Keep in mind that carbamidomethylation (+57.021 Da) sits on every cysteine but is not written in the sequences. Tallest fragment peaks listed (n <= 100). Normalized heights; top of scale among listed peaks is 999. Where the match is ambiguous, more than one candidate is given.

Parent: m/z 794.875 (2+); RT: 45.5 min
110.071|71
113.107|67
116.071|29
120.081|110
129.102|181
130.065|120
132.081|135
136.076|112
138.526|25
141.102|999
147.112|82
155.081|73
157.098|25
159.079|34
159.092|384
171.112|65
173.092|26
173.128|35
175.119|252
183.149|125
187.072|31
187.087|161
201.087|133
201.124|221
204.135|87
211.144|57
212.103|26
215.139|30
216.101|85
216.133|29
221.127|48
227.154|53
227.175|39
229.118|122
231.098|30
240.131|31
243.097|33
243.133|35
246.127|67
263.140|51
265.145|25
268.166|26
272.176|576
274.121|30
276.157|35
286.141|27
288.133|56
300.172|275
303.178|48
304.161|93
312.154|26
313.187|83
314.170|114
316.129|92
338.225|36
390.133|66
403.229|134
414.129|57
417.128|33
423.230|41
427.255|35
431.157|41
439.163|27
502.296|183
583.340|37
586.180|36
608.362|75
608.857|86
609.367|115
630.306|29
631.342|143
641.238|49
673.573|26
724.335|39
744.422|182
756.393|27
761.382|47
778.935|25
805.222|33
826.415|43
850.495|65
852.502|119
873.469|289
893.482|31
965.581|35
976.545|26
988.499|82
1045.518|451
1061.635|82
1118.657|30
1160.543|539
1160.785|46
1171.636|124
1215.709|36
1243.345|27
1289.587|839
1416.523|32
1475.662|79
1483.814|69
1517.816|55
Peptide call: IWEDGDELEVVER, 99%
PTMs: none
Formula: C69H105N17O26
Explained intensity: 49%
Backbone bonds with an ion: 12 of 12
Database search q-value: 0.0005
Peak assignments: {"y1": 175.119, "y2": 304.161, "y3": 403.229, "y4": 502.296, "y5": 631.342, "y6": 744.422, "y7": 873.469, "y8": 988.499, "y9": 1045.518, "y10": 1160.543, "y11": 1289.587, "y12": 1475.662, "b2": 300.172, "a2": 272.176, "EV-CO internal": 201.124, "EL-CO internal": 215.139, "EV internal": 229.118, "EL internal": 243.133, "WE-CO internal": 288.133, "WE internal": 316.129, "EDGD internal": 417.128, "WED internal": 431.157, "imm. W": 159.092}

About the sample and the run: This sample is of Canis lupus familiaris origin. Conditions of this sample: strain: adipose-derived mesenchymal stem cells; material: secretome (conditioned culture medium); health: healthy donor; medium: serum-free DMEM low glucose, 48 h; extract: TCA/deoxycholate protein precipitation, trypsin digest. The proteins underwent trypsin digestion. Instrument of acquisition: Q Exactive Plus.